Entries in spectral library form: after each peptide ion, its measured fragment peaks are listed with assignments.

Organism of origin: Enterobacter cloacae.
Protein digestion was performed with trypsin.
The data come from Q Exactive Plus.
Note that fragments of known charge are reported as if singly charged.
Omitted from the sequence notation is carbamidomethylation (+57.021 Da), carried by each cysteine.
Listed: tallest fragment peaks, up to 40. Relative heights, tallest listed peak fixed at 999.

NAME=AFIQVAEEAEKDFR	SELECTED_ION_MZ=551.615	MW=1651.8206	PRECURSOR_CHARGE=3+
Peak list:
1434.723|173 = y12,
1399.684|59,
1321.641|229 = y11,
1304.619|594 = y11-NH3,
1303.630|60 = y11-H2O,
1193.582|760 = y10,
1094.513|999 = y9,
1023.476|361 = y8,
1005.465|70 = y8-H2O,
1000.463|38,
983.434|114,
894.432|362 = y7,
876.424|83 = y7-H2O,
872.401|99,
773.331|87,
765.391|332 = y6,
694.352|161 = y5,
652.320|206 = y11-H2O 2+,
565.311|128 = y4,
437.215|70 = y3,
341.219|65 = int(IQV),
332.198|54 = b3,
330.130|63 = int(AEE),
322.188|991 = y2,
242.150|316 = int(IQ),
233.165|92,
228.135|77 = int(QV),
225.124|66,
219.113|442 = b2,
201.087|113 = int(AE),
200.140|160 = int(QV-CO),
191.118|741 = a2,
183.113|92,
182.129|50,
175.120|69 = y1,
171.113|59 = int(VA),
143.118|43 = int(VA-CO),
131.118|95,
129.103|42,
120.081|709 = imm. F
Chance of being right: 99%

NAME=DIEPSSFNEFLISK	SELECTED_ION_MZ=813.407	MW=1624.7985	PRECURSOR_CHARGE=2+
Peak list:
1397.690|43 = y12,
1365.797|48,
1358.675|145,
1268.655|999 = y11,
1250.633|48,
1174.613|55,
1171.605|243 = y10,
1084.575|243 = y9,
1072.590|43,
1061.530|92,
1035.519|80,
997.538|127 = y8,
948.437|87,
922.431|91,
850.468|190 = y7,
833.416|107,
809.343|51,
796.423|46,
773.305|50,
770.436|139,
736.428|73 = y6,
617.336|48,
607.384|88 = y5,
599.353|80,
460.314|76 = y4,
401.219|47,
358.162|67 = b3,
347.230|104 = y3,
261.126|50,
234.145|260 = y2,
229.119|378 = b2,
201.124|885 = a2,
185.093|71 = int(PS),
175.119|100,
157.098|59 = int(PS-CO),
147.113|81 = y1,
136.076|66,
129.103|102 = y1-H2O,
127.087|54,
120.081|129 = imm. F
Chance of being right: 99%

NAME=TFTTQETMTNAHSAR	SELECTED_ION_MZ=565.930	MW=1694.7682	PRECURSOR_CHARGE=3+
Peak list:
1696.896|74,
1346.614|88 = y12,
1245.569|130 = y11,
1228.546|269 = y11-NH3,
1211.523|71,
1117.517|81,
1117.507|309 = y10,
1099.497|141 = y10-H2O,
1025.615|117,
1008.588|64,
988.466|444 = y9,
982.608|255,
944.475|58,
902.412|92,
887.419|313 = y8,
841.493|85,
774.355|121,
756.378|416 = y7,
675.286|185,
655.331|199 = y6,
627.384|257,
614.282|117 = y11-H2O 2+,
605.772|59,
541.288|141 = y5,
470.249|196 = y4,
333.189|151 = y3,
311.173|71,
285.157|69,
249.124|250 = b2,
230.114|107 = int(TQ),
228.135|63,
221.129|999 = a2,
185.129|62,
185.093|81,
176.108|62,
157.134|104,
156.077|65,
130.087|64,
129.103|58,
120.081|178 = imm. F
Chance of being right: 99%